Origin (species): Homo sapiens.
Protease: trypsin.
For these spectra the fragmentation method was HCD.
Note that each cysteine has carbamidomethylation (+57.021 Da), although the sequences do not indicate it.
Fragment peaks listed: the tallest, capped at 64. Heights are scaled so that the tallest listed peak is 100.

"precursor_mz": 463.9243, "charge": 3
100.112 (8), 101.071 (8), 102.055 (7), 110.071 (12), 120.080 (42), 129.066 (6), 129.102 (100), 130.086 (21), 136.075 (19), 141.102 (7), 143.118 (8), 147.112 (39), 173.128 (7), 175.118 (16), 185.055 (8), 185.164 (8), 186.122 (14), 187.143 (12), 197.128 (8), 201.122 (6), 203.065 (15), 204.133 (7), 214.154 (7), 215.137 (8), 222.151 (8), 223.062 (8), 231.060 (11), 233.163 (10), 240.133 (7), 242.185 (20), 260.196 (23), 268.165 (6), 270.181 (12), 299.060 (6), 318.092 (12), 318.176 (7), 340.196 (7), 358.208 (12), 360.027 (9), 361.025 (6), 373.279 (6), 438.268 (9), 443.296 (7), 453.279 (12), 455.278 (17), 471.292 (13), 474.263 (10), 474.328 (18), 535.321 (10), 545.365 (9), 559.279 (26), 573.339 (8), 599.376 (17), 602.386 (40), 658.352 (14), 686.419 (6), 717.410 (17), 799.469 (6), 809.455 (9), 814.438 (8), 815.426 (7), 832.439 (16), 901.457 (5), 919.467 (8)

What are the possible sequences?
  GKATISN(+0.98)DGATILK [99%]

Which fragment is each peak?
[(101.071, "internal GA-CO"), (120.080, "b3-H2O^2+"), (129.066, "internal GA"), (129.102, "y1-H2O"), (130.086, "y1-NH3"), (147.112, "y1"), (173.128, "internal IS-CO"), (185.055, "internal SN(+0.98)-H2O"), (186.122, "b2"), (187.143, "y3^2+"), (197.128, "internal TI-H2O"), (201.122, "internal IS"), (203.065, "internal SN(+0.98)"), (215.137, "internal TI"), (231.060, "internal N(+0.98)D"), (240.133, "b3-NH3"), (242.185, "y2-H2O"), (260.196, "y2"), (318.092, "internal SN(+0.98)D"), (340.196, "b4-H2O"), (358.208, "b4"), (373.279, "y3"), (443.296, "a5"), (453.279, "b5-H2O"), (471.292, "b5"), (474.328, "y4"), (545.365, "y5"), (602.386, "y6"), (658.352, "y13-NH3^2+"), (717.410, "y7"), (814.438, "y8-H2O"), (832.439, "y8"), (901.457, "y9-H2O"), (919.467, "y9")]

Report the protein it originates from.
T-complex protein 1 subunit eta (CCT7, Q99832), residues 54 to 67.